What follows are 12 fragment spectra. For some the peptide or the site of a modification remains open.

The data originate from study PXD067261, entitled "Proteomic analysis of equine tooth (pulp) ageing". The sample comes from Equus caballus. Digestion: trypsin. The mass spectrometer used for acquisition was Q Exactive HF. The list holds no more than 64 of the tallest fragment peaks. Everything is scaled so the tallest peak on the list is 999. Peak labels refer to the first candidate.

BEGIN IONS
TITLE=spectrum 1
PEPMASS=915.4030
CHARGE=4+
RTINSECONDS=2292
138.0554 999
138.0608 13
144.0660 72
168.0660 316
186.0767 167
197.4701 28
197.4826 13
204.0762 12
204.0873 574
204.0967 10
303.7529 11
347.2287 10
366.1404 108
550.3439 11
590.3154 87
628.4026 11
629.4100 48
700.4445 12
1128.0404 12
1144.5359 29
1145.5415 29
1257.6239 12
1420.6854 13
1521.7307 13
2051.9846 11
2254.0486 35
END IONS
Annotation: -
ID: no peptide assigned
Precursor neutral mass: 3657.583 Da

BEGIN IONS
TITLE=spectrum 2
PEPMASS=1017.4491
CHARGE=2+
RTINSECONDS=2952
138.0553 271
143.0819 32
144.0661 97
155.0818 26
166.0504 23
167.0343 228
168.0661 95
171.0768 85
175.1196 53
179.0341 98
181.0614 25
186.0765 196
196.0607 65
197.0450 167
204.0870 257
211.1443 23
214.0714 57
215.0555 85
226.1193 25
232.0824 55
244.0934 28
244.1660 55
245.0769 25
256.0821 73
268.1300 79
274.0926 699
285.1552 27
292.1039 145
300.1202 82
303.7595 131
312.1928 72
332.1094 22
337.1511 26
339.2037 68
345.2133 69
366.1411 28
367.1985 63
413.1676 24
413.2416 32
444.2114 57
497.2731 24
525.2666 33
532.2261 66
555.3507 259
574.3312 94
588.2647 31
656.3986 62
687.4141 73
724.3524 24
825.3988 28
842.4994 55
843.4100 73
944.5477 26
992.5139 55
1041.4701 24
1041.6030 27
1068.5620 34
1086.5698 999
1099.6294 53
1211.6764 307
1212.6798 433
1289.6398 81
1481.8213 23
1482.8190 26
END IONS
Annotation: 1086.5698 Y0 | 274.0926 ox NeuAc-H2O | 138.0553 ox HexNAc fragment | 555.3507 y5 | 204.0870 ox HexNAc | 186.0765 ox HexNAc-H2O | 292.1039 ox NeuAc | 144.0661 ox HexNAc fragment | 168.0661 ox HexNAc-2H2O | 1289.6398 Y1 | 843.4100 b8 | 312.1928 internal TPL | 345.2133 y3 | 532.2261 b5 | 656.3986 y6 | 244.1660 y2 | 842.4994 y8 | 413.2416 y8-NH3++ | 825.3988 b8-H2O | 366.1411 ox HexHexNAc | 245.0769 b2 | 724.3524 b7-H2O | 413.1676 b4-H2O | 211.1443 internal PL | 332.1094 b3
ID: DESVTPLTPK and O-linked sugar of composition HexNAc1Hex1NeuAc2 (+947.323 Da), position not fixed by the fragments (very likely)
Precursor neutral mass: 2032.884 Da

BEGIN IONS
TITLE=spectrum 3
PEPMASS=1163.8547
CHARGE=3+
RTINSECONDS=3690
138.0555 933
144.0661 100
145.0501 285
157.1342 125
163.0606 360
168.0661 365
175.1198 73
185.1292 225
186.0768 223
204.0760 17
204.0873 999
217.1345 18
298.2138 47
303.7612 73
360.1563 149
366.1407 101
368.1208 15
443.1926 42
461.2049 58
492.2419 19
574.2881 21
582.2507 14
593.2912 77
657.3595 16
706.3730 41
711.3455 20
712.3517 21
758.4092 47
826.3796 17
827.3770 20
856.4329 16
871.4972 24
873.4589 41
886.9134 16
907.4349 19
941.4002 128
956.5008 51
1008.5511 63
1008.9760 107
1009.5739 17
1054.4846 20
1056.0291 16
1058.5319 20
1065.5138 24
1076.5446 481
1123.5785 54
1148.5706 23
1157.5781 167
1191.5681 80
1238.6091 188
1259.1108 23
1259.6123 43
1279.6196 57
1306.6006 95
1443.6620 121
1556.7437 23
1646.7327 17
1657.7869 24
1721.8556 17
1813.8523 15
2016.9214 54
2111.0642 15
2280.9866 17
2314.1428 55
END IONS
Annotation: 204.0873 ox HexNAc | 138.0555 ox HexNAc fragment | 168.0661 ox HexNAc-2H2O | 185.1292 b2 | 186.0768 ox HexNAc-H2O | 1238.6091 b11 | 1157.5781 Y1++ | 360.1563 internal PFD | 157.1342 a2 | 366.1407 ox HexHexNAc | 144.0661 ox HexNAc fragment | 175.1198 y1 | 1008.5511 b9 | 461.2049 internal PFDT | 2314.1428 Y1 | 1123.5785 b10 | 758.4092 b7 | 298.2138 b3 | 1259.6123 Y2++ isotope | 873.4589 y7 | 871.4972 b8 | 1259.1108 Y2++ | 574.2881 internal PFDTL | 711.3455 internal PFDTLH | 907.4349 y15++ | 1721.8556 b15 | 856.4329 y7-NH3 | 1056.0291 Y0++ | 657.3595 b6 | 2111.0642 Y0 | 1813.8523 y15 | 368.1208 internal HDD
ID: ALLPFDTLHDDPC[Carbamidomethyl]LLTN[Glycan:HexNAc2Hex6]R (very likely)
Precursor neutral mass: 3488.542 Da; Residues the ladder does not order: A1-L2, P4-D6, P12-L15, T16-N17

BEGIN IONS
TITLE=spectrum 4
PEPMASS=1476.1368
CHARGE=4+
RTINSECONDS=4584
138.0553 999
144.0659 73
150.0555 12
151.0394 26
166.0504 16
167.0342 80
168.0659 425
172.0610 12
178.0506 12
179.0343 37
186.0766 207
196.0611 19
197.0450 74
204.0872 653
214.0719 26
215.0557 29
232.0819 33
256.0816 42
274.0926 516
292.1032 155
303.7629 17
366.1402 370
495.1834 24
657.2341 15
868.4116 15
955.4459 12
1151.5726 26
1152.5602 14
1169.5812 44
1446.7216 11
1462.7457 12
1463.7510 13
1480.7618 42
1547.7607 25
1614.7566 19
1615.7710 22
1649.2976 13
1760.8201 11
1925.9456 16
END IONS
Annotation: -
ID: unknown
Precursor neutral mass: 5900.518 Da

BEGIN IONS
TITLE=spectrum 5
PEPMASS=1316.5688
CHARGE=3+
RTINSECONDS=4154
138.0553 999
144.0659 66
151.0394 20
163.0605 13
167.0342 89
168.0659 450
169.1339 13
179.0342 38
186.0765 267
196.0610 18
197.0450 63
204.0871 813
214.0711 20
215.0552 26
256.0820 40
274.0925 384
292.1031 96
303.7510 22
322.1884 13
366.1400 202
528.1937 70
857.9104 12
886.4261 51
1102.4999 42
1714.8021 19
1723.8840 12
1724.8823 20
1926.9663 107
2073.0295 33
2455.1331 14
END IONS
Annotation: 138.0553 ox HexNAc fragment | 204.0871 ox HexNAc | 168.0659 ox HexNAc-2H2O | 274.0925 ox NeuAc-H2O | 186.0765 ox HexNAc-H2O | 366.1400 ox HexHexNAc | 1926.9663 Y1 | 292.1031 ox NeuAc | 528.1937 ox Hex2HexNAc | 144.0659 ox HexNAc fragment | 886.4261 y6 | 1102.4999 y8 | 2073.0295 Y1+Fuc | 1724.8823 Y0 isotope | 322.1884 y2 | 1723.8840 Y0
ID: VLPVN[Glycan:HexNAc4Hex6Fuc1NeuAc1]VTDYC[Carbamidomethyl]QLFR at M+2 (very likely)
Precursor neutral mass: 3946.685 Da (M+2 peak); Residues the ladder does not order: V1-V6, T7-D8, Y9-L12, F13-R14

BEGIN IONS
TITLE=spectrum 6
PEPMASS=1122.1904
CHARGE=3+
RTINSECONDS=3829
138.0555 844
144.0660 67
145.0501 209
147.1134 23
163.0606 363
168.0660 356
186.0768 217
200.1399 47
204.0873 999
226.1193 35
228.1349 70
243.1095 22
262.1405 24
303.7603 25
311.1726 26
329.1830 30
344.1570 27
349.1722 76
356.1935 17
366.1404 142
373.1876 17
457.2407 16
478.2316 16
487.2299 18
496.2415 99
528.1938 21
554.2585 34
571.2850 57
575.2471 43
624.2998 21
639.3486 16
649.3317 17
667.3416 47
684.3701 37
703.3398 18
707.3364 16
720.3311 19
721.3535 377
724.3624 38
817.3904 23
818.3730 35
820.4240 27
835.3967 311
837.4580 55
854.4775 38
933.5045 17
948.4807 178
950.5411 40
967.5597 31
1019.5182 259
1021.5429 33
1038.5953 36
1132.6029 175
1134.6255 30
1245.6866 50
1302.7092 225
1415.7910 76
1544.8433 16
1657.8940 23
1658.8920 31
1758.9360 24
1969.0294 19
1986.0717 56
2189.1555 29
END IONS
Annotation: 204.0873 ox HexNAc | 138.0555 ox HexNAc fragment | 721.3535 y6 | 168.0660 ox HexNAc-2H2O | 835.3967 y7 | 1019.5182 y9 | 1302.7092 y12 | 186.0768 ox HexNAc-H2O | 948.4807 y8 | 1132.6029 y10 | 366.1404 ox HexHexNAc | 496.2415 y4 | 1415.7910 y13 | 349.1722 y3 | 228.1349 b2 | 144.0660 ox HexNAc fragment | 571.2850 b5 | 1986.0717 Y0 | 1245.6866 y11 | 200.1399 a2 | 667.3416 b6-NH3 | 575.2471 internal PQFSD | 950.5411 b9-NH3 | 854.4775 b8 | 724.3624 b7-NH3 | 684.3701 b6 | 1038.5953 b10 | 226.1193 internal PQ | 818.3730 y7-NH3 | 554.2585 b5-NH3 | 1658.8920 y15 isotope | 967.5597 b9 | 329.1830 b3 | 2189.1555 Y1 | 344.1570 internal TNQ | 311.1726 b3-H2O | 262.1405 y2 | 1758.9360 y16 | 817.3904 y7-H2O | 1657.8940 y15 | 147.1134 y1 | 243.1095 internal NQ | 624.2998 y5 | 528.1938 ox Hex2HexNAc | 703.3398 y6-H2O | 487.2299 internal NPQF | 373.1876 internal PQF | 356.1935 internal NQL | 457.2407 internal LTNQ | 478.2316 y4-H2O
ID: N[Glycan:HexNAc2Hex6]LTNQLGLLAINPQFSDK (very likely)
Precursor neutral mass: 3363.549 Da; Residues the ladder does not order: N1-L2, N4-Q5

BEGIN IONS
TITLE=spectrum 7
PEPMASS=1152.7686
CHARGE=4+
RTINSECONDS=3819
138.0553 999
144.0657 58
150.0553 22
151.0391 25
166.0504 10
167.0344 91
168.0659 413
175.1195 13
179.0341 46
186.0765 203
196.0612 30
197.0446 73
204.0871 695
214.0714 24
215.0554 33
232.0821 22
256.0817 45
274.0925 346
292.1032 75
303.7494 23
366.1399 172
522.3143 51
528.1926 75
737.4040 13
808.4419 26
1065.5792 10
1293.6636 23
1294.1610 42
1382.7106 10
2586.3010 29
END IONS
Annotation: -
ID: none found
Precursor neutral mass: 4607.045 Da

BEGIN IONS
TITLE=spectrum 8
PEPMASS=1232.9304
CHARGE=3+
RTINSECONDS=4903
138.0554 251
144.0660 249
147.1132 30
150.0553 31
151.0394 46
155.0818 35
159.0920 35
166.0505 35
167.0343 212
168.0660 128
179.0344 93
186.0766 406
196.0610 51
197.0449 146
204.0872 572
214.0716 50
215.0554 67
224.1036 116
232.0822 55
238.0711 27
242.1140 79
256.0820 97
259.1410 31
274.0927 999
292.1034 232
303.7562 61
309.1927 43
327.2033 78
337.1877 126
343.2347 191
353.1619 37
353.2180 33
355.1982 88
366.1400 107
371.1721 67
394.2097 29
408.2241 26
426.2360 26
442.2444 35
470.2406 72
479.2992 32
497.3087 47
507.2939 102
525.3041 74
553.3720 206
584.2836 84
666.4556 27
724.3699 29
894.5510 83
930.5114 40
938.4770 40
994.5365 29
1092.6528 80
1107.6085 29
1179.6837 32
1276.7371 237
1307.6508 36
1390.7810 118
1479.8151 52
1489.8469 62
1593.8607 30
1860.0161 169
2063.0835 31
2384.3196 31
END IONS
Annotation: 274.0927 ox NeuAc-H2O | 204.0872 ox HexNAc | 186.0766 ox HexNAc-H2O | 138.0554 ox HexNAc fragment | 144.0660 ox HexNAc fragment | 1276.7371 y12 | 292.1034 ox NeuAc | 553.3720 y5 | 343.2347 y3 | 1860.0161 y17 | 168.0660 ox HexNAc-2H2O | 1390.7810 y13 | 224.1036 internal PGS-H2O | 366.1400 ox HexHexNAc | 507.2939 b6-H2O | 355.1982 internal PGSI | 584.2836 internal PSWVN | 894.5510 y8 | 1092.6528 y10 | 242.1140 internal PGS | 525.3041 b6 | 470.2406 internal PSWV | 371.1721 internal PSW | 1489.8469 y14 | 497.3087 a6 | 930.5114 y17++ | 353.1619 internal PSW-H2O | 159.0920 imm(W) | 155.0818 internal PG | 1179.6837 y11 | 2384.3196 Y0 | 147.1132 y1 | 1107.6085 y21++ | 994.5365 b10 | 394.2097 b5-H2O | 666.4556 y6
ID: VAPGSIPSWVNPSPTPMIPLPVK and O-linked sugar of composition HexNAc2Hex2NeuAc2 (+1312.455 Da), position not fixed by the fragments (very likely)
Precursor neutral mass: 3695.769 Da

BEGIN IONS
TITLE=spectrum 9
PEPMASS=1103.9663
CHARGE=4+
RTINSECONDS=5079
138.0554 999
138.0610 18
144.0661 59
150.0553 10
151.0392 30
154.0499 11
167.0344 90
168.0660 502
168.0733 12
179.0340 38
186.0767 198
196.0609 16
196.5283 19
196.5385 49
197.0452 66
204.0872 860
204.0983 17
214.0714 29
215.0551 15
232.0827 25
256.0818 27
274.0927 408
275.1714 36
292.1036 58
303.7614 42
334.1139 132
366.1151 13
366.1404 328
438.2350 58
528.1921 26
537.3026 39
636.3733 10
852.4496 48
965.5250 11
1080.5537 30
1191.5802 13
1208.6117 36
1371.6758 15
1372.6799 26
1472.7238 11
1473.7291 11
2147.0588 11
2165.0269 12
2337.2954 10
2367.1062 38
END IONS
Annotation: -
ID: none found
Precursor neutral mass: 4411.836 Da

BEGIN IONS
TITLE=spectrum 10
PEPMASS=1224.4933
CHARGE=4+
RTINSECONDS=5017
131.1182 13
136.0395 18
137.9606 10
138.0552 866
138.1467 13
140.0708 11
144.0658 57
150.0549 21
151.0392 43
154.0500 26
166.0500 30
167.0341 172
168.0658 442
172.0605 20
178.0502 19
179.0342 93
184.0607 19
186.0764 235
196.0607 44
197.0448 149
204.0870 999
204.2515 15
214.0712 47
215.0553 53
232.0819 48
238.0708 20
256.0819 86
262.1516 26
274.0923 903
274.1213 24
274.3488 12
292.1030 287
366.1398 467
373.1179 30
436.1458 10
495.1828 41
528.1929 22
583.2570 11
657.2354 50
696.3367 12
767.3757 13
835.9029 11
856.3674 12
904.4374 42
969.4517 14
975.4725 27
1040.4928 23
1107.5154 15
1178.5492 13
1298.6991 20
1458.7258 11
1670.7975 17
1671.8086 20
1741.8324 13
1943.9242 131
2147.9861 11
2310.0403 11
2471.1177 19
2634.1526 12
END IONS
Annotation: 204.0870 ox HexNAc | 274.0923 ox NeuAc-H2O | 138.0552 ox HexNAc fragment | 366.1398 ox HexHexNAc | 168.0658 ox HexNAc-2H2O | 292.1030 ox NeuAc | 186.0764 ox HexNAc-H2O | 1943.9242 Y1 | 144.0658 ox HexNAc fragment | 657.2354 ox HexHexNAcNeuAc | 373.1179 internal C[Carbamidomethyl]PD | 262.1516 y2 | 274.1213 b2 | 1040.4928 b9 | 528.1929 ox Hex2HexNAc | 2471.1177 Y4 | 969.4517 b8 | 696.3367 internal PDC[Carbamidomethyl]PLL | 856.3674 b7 | 583.2570 internal PDC[Carbamidomethyl]PL
ID: LC[Carbamidomethyl]PDC[Carbamidomethyl]PLLAPLN[Glycan:HexNAc5Hex6NeuAc4]DSR at M+2 (very likely)
Precursor neutral mass: 4893.944 Da (M+2 peak); Residues the ladder does not order: L1-C2, P3-L7, P10-D13, S14-R15

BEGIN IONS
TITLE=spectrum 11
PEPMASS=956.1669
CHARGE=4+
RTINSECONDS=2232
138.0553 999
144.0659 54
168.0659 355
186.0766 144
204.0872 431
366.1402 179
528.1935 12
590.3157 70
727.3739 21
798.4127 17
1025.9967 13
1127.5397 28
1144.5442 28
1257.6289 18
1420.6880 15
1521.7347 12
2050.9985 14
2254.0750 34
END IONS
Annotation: 138.0553 ox HexNAc fragment | 204.0872 ox HexNAc | 168.0659 ox HexNAc-2H2O | 366.1402 ox HexHexNAc | 186.0766 ox HexNAc-H2O | 590.3157 y6 | 144.0659 ox HexNAc fragment | 2254.0750 Y1 | 1127.5397 Y1++ | 1144.5442 y11 | 727.3739 y7 | 1257.6289 y12 | 798.4127 y8 | 1420.6880 y13 | 2050.9985 Y0 | 1025.9967 Y0++ | 1521.7347 y14 | 528.1935 ox Hex2HexNAc
ID: SSLNQTYIC[Carbamidomethyl]SVAHPASSTK, glycosylated (about 1769 Da of glycan, composition uncertain), taking the precursor as the M+2 isotope peak (very likely)
Precursor neutral mass: 3820.638 Da

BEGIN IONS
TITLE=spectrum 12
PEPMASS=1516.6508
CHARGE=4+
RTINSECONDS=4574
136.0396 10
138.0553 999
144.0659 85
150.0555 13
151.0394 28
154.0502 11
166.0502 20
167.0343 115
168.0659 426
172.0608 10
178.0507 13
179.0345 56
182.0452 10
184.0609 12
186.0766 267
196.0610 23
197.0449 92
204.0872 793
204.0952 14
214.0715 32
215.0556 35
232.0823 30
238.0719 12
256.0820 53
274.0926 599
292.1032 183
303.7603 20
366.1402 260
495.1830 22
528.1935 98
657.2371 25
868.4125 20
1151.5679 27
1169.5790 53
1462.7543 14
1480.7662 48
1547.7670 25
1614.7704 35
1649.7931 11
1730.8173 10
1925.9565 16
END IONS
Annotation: -
ID: none found
Precursor neutral mass: 6062.574 Da